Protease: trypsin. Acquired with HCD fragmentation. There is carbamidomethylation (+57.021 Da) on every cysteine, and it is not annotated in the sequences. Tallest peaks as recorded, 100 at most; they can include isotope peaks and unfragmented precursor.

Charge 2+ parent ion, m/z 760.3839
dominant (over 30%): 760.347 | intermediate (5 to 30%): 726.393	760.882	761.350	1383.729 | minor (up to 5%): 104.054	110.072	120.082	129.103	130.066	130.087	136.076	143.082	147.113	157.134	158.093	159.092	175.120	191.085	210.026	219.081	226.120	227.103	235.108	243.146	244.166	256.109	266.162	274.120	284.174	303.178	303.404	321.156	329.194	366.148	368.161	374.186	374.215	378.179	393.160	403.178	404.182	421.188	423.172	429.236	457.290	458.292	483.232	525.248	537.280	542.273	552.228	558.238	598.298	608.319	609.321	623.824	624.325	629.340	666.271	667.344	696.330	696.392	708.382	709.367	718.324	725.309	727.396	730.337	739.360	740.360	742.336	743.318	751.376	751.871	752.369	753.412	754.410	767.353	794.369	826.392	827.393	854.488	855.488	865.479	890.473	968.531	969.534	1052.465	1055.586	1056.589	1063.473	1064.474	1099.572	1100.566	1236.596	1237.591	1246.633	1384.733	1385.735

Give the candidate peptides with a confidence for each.
WSFMNKPGDGRPK (0.99)

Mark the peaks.
104.054 immonium M, 120.082 immonium F, 129.103 y1-H2O, 130.087 y1-NH3, 147.113 y1, 159.092 immonium W, 235.108 internal SF, 243.146 internal NK, 244.166 y2, 256.109 b2-H2O, 274.120 b2, 366.148 internal SFM, 374.186 internal MNK, 393.160 internal FMN, 403.178 b3-H2O, 404.182 b3-H2O 13C, 421.188 b3, 457.290 y4, 458.292 y4 13C, 483.232 internal PGDGR, 552.228 b4, 623.824 y11++, 624.325 y11++ 13C, 629.340 y6, 666.271 b5, 667.344 y12++, 708.382 y7-H2O, 709.367 y7-NH3, 726.393 y7, 727.396 y7 13C, 751.376 parent-H2O++, 751.871 parent-NH3++, 752.369 parent-NH3++ 13C, 794.369 b6, 854.488 y8, 855.488 y8 13C, 968.531 y9, 969.534 y9 13C, 1063.473 b9, 1064.474 b9 13C, 1099.572 y10, 1100.566 y10 13C, 1246.633 y11

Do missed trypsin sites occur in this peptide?
Count: 0.

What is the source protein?
NADH dehydrogenase [ubiquinone] flavoprotein 1, mitochondrial (ND-51, Q9VMI3), residues 114 to 126.